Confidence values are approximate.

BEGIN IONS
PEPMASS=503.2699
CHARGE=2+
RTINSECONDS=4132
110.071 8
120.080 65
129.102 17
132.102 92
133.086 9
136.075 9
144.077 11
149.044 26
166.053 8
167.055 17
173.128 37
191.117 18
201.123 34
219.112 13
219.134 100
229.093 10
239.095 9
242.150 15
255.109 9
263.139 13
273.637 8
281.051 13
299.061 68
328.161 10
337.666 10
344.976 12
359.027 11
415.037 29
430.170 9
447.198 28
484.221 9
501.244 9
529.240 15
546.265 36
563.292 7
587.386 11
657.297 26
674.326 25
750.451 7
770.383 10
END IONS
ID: FANNVQLSL (firm, 99%)
Elemental formula: C45H72N12O14
Calculated mass: 1004.5291 Da
Error: -3.8 ppm
Cleavages seen: 6 of 8
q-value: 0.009
Source protein: Insulin-induced gene 1 protein (INSIG1, O15503)
Position in protein: 183-191
Observed mass: 1004.525 Da
Fragment ions: 132.10 y1, 219.13 y2, 219.11 b2, 447.20 b4, 546.27 b5, 674.33 b6, 201.12 y2-H2O, 430.17 b4-NH3, 529.24 b5-NH3, 657.30 b6-NH3, 770.38 b7-NH3, 191.12 a2, 229.09 NN internal, 242.15 QL internal, 328.16 NNV internal, 120.08 imm. F

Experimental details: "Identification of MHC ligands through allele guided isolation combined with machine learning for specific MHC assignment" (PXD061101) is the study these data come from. The material is from Homo sapiens. Sample conditions: strain: LP-1; material: cell line MHC class I immunopeptides; extract: sequential acetonitrile elution (mix). Digestion protocol: none (no protease). The spectra come from Q Exactive, and fragmentation was by HCD.